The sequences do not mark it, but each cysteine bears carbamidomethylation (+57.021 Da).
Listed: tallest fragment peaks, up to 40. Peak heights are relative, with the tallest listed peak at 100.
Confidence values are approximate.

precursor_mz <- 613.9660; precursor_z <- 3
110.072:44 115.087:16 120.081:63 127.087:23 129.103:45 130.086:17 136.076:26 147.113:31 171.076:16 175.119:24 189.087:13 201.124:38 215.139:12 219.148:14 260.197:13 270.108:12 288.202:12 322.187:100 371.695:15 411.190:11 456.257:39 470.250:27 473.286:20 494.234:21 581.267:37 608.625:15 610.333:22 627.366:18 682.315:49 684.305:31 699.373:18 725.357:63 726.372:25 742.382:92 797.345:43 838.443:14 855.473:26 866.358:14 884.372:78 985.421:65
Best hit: (+43.01)-RDLAKDITSDTSGDFR
Confidence: almost certain, 98%
Lower-ranked matches: -
PTMs: carbamylation on the N-terminus
Formula: C75H122N24O30
Mass error: +0.2 ppm
Cleavages seen: 9 of 15
Precursor neutral mass: 1838.876 Da
Stretches of unproven order: R1-D6, G13-D14
Interpreted peaks:
110.072:44 [?] 115.087:16 [?] 120.081:63 [imm F] 127.087:23 [?] 129.103:45 [?] 130.086:17 [?] 136.076:26 [?] 147.113:31 [?] 171.076:16 [int TS-H2O] 175.119:24 [y1] 189.087:13 [int TS] 201.124:38 [?] 215.139:12 [int IT] 219.148:14 [?] 260.197:13 [?] 270.108:12 [?] 288.202:12 [?] 322.187:100 [y2] 371.695:15 [b6^2] 411.190:11 [?] 456.257:39 [?] 470.250:27 [b8-NH3^2] 473.286:20 [?] 494.234:21 [y4] 581.267:37 [y5] 608.625:15 [?] 610.333:22 [b5-NH3] 627.366:18 [?] 682.315:49 [y6] 684.305:31 [?] 699.373:18 [?] 725.357:63 [b6-NH3] 726.372:25 [?] 742.382:92 [b6] 797.345:43 [y7] 838.443:14 [b7-NH3] 855.473:26 [b7] 866.358:14 [y8-H2O] 884.372:78 [y8] 985.421:65 [y9]

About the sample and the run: The biological source of the sample is Homo sapiens. The sample: material: cell line; strain: TOV112DR. Proteolysis was carried out with trypsin. Fragment ions were generated by HCD.